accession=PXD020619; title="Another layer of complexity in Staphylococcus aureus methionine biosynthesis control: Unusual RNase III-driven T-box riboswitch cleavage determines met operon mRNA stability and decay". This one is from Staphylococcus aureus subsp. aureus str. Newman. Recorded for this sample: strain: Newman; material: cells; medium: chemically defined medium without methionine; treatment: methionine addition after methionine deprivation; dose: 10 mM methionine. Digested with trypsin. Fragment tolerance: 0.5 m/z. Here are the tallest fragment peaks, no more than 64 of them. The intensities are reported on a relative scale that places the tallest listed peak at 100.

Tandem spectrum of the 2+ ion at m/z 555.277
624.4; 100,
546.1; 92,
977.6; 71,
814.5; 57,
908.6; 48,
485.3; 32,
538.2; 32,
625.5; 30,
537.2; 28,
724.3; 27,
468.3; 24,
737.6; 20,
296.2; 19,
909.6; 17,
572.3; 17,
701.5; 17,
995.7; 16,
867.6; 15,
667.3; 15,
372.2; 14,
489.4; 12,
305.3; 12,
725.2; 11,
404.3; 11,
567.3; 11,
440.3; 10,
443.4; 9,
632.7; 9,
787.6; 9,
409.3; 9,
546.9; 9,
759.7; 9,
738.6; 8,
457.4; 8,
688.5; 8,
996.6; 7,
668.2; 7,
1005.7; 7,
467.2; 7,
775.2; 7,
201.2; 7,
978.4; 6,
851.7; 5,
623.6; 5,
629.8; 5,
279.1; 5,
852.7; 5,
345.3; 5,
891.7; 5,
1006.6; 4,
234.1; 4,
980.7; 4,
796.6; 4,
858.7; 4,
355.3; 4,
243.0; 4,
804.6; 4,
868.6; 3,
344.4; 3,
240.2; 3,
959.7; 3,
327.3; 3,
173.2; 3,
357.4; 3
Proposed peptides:
1. [Carbamidomethyl]-GKTVEELYN (prob. 0.80)
Measured neutral mass: 1108.539 Da
Matched peaks: 279.1 -> y2-NH3; 296.2 -> y2; 327.3 -> b3-NH3; 344.4 -> b3; 409.3 -> y3; 443.4 -> b4; 489.4 -> b8²⁺ or y8-H2O²⁺; 538.2 -> y4; 546.1 -> p-H2O²⁺; 572.3 -> b5; 667.3 -> y5; 668.2 -> y5 M+1; 701.5 -> b6; 796.6 -> b7-H2O; 814.5 -> b7; 867.6 -> y7; 868.6 -> y7 M+1; 959.7 -> b8-H2O; 977.6 -> b8; 978.4 -> b8 M+1; 995.7 -> y8; 996.6 -> y8 M+1